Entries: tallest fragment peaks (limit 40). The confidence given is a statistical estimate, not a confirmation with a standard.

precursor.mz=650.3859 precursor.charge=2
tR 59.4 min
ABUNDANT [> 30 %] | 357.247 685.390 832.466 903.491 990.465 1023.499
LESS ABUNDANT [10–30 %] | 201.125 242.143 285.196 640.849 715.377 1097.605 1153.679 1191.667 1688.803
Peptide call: GLLLAFAEQPIK (prob. 90%)
Mods: none
Error: -2.0 ppm
Intensity explained: 56%
Source protein: FGGY carbohydrate kinase domain-containing protein (Fggy, A2AJL3)
Protein positions: 32-43
Precursor neutral mass: 1298.757 Da
Fragment assignments:
| m/z | ion |
|---|---|
| 357.247 | y_3 |
| 685.390 | y_6 |
| 832.466 | y_7 |
| 903.491 | y_8 |
| 1153.679 | b_11 |

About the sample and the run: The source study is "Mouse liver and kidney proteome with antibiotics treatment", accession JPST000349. The origin of the sample is Mus musculus. The sample was digested using trypsin. The instrument was TripleTOF 5600.